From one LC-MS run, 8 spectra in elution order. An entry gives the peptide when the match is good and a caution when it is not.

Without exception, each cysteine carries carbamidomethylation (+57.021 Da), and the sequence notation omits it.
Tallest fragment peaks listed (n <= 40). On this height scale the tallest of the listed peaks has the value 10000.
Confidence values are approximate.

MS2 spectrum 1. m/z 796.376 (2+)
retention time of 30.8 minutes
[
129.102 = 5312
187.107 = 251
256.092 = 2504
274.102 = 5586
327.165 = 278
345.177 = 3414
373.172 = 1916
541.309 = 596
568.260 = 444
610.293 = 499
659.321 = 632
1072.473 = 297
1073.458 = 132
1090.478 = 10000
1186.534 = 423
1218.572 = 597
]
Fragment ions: 568.260 y(4), 1090.478 y(9), 1218.572 y(10) +K, 659.321 y(11)++ +V, 274.102 b(3) +GTD, 373.172 b(4) +V, 1186.534 b(11), 129.102 y(1)-H2O, 1072.473 y(9)-H2O, 1073.458 y(9)-NH3, 256.092 b(3)-H2O, 345.177 a(4)
What it could be:
* GTDVKPSSNHYEEK picked at isotope +1 (probable, 90%)

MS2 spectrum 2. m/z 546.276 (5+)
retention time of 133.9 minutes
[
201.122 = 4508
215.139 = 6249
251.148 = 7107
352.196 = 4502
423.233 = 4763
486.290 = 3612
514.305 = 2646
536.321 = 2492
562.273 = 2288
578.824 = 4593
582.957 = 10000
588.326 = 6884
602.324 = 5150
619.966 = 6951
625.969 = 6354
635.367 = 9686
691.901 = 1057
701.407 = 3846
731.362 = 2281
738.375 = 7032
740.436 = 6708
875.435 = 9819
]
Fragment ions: 588.326 y(4), 701.407 y(5) +L, 251.148 b(2) +LH, 352.196 b(3) +T, 423.233 b(4) +A, 536.321 b(5) +I, 738.375 b(7) +SD
What it could be:
* LHTAISDLEVEN[Deamidated]HDEKGHLWNLR (possible, 45%)
* LHTAISDLEVENHDEKGHLWNLR picked at isotope +1 (possible, 45%)
Either deamidation, or the instrument picked a heavier isotope.

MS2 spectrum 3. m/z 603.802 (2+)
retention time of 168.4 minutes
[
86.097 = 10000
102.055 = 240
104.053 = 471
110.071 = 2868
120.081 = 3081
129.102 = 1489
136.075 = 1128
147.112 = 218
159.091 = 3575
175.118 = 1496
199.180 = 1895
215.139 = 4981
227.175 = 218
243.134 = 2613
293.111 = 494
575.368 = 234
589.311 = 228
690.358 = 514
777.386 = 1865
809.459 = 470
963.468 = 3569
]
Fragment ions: 175.118 y(1) +R, 589.311 y(4) +WVE, 690.358 y(5) +T, 777.386 y(6) +S, 963.468 y(7) +W, 243.134 b(2) +LE, 215.139 a(2), 86.097 imm(L/I), 102.055 imm(E), 159.091 imm(W)
What it could be:
* LEWSTWVER picked at isotope +1 (confident, 98%)

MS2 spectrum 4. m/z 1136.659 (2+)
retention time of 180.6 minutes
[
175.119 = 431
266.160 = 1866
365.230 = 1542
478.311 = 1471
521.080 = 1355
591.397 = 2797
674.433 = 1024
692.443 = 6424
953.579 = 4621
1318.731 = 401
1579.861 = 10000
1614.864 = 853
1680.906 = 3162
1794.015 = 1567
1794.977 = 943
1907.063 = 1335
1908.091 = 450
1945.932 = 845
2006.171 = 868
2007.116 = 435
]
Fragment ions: 175.119 y(1) +R, 953.579 y(9), 1579.861 y(15), 1680.906 y(16) +T, 1794.015 y(17) +L, 1907.063 y(18) +I, 2006.171 y(19) +V, 266.160 b(2) +HK, 365.230 b(3) +V, 478.311 b(4) +I, 591.397 b(5) +L, 692.443 b(6) +T, 1318.731 b(12), 674.433 b(6)-H2O
What it could be:
* HKVILTPLAETDPAALVLVDR picked at isotope +1 (probable, 90%)

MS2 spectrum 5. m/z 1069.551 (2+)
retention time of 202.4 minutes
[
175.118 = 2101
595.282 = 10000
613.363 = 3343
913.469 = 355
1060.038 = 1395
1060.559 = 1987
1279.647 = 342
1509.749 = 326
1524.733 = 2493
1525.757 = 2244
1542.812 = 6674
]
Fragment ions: 175.118 y(1) +R, 595.282 y(5), 1524.733 y(14), 613.363 b(5), 1542.812 b(14), 1060.038 parent-H2O++
What it could be:
* ITRIEPSLEAAFVDFGSER picked at isotope +1 (possible, 60%)

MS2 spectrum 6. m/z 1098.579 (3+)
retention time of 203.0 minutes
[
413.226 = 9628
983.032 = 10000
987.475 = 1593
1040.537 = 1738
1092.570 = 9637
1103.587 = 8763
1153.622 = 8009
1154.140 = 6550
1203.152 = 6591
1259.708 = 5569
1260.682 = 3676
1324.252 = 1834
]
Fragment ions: 413.226 y(3) +HTR, 983.032 y(18)++, 1040.537 y(19)++ +D, 1153.622 y(21)++ +LL, 1203.152 y(22)++ +V, 1259.708 y(23)++ +L, 987.475 b(9), 1092.570 parent-NH3+++
What it could be:
* MAEEGEKLVLLDGQEVALRADTLVIADHTR picked at isotope +1 (possible, 60%)

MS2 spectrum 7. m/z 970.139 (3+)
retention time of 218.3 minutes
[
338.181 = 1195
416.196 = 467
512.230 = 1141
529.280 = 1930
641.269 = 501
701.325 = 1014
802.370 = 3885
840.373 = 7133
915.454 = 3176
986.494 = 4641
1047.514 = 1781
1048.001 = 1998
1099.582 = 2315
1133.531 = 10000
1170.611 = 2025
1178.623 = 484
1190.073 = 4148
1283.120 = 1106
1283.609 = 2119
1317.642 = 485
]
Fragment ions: 338.181 y(2) +YR, 1178.623 y(10), 1047.514 y(19)++, 1133.531 y(21)++ +GD, 1190.073 y(22)++ +I, 1283.120 y(23)++ +W, 529.280 b(5), 416.196 internal ASAW
What it could be:
* IASAWIGDGATAESDFHTALTFAHVYR picked at isotope +1 (possible, 60%)

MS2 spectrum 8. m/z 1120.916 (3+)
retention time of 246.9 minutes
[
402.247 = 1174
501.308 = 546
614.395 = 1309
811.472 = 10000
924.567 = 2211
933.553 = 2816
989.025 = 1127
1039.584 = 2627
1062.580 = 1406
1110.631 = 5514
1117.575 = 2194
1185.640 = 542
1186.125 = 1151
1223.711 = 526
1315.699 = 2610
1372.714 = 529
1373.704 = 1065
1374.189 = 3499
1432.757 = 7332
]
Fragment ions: 811.472 y(8), 924.567 y(9) +L, 1039.584 y(10) +D, 1223.711 y(12) +LA, 1110.631 b(11)
What it could be:
* LDKAVGNTLVVTDGVFSMDGDLADLPALANVAR picked at isotope +3 (possible, 50%)
* LDKAVGN[Deamidated]TLVVTDGVFSMDGDLADLPALANVAR picked at isotope +2 (unlikely, 10%)
Either deamidation, or the instrument picked a heavier isotope.

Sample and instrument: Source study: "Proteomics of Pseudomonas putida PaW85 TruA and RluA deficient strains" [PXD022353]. The sample is from Pseudomonas putida KT2440. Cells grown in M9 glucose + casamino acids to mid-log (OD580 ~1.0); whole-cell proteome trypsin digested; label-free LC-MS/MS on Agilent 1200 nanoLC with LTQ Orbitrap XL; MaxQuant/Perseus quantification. Proteolysis was carried out with trypsin. Instrument used: LTQ Orbitrap XL.